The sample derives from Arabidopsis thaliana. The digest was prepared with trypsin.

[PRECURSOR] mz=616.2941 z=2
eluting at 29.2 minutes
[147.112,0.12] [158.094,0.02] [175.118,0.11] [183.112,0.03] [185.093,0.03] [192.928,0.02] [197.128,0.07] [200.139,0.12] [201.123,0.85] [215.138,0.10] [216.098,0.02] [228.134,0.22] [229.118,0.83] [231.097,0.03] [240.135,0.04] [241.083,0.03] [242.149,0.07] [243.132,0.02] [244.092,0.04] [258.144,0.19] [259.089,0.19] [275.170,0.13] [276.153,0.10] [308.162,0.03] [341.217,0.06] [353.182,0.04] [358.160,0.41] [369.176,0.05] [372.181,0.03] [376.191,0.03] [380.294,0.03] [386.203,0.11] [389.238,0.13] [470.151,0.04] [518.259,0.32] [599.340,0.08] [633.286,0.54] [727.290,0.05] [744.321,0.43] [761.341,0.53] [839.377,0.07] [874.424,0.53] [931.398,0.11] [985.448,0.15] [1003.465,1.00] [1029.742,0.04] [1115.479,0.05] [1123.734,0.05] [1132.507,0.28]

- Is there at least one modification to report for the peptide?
  None.

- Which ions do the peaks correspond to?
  {"y1": 147.11, "a2": 201.12, "int. EL-28": 215.14, "int. QD-28": 216.10, "b2": 229.12, "int. LQ": 242.15, "int. EL": 243.13, "int. QD": 244.09, "y2-17": 258.14, "y2": 275.17, "b3": 358.16, "y3-18": 386.20, "y4": 518.26, "y5": 633.29, "y6-17": 744.32, "y6": 761.34, "y7": 874.42, "y8-18": 985.45, "y8": 1003.47, "y9-17": 1115.48, "y9": 1132.51}

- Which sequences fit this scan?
  1. VEELQDNEQK (firm)